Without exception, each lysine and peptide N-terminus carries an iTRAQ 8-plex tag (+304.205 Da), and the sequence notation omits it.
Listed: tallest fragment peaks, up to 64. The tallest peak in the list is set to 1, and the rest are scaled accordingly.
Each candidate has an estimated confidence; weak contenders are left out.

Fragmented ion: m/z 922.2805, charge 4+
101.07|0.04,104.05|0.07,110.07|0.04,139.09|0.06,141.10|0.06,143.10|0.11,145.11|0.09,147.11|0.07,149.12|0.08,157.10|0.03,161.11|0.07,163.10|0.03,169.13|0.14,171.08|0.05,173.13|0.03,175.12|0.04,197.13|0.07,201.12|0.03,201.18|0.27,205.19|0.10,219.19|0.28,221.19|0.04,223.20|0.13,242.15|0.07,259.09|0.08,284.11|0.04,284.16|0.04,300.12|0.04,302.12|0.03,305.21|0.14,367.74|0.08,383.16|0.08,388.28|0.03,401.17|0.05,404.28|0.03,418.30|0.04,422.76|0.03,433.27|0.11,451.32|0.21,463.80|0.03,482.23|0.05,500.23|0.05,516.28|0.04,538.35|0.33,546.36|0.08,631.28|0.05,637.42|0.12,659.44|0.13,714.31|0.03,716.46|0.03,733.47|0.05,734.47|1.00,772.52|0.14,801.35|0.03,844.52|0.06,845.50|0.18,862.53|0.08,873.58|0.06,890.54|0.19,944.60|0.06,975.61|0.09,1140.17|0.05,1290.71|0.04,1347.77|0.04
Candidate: QLLITASTSQKPSDTVMTSLLQPVSK - 99%
Chemical formula: C141[13C]21H281N40[15N]3O50S
Calculated monoisotopic mass: 3685.1104 Da
Precursor mass error: -4.7 ppm
Neutral mass: 3685.093 Da
Order not shown by the fragments: S7-Q10, P12-V16, M17-L20
Fragment assignments:
ion	m/z
y4	734.47
y2	538.35
y1	451.32
b11++	890.54
y5-NH3	845.50
internal-PV-CO	169.13
cleaved tag	305.21
b4	772.52
b3	659.44
y3	637.42
b1	433.27
y6	975.61
b2	546.36
y4++	367.74
y5	862.53
internal-LQ	242.15
internal-PV	197.13
immonium M	104.05
y5-H2O	844.52
b6	944.60
b5	873.58
internal-PSDTV	500.23
internal-PSDT	401.17
b16++	1140.17
internal-PSDTVM	631.28
internal-PSD	300.12
internal-PVS	284.16
b10	1347.77
b19-H2O++	1290.71
immonium Q	101.07
y4-H2O	716.46
internal-TV	201.12
internal-TV-CO	173.13
y5-H2O++	422.76

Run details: Organism(s): Acanthochromis polyacanthus. Conditions of this sample: material: whole brain; time: juvenile, 5 weeks old; extract: protein, tryptic peptides, SCX fractionated; mixed channels: control and elevated CO2 (short-term, long-term, inter-generational) for sensitive and tolerant parental phenotypes. The proteins had been digested by trypsin. The instrument was Q Exactive HF.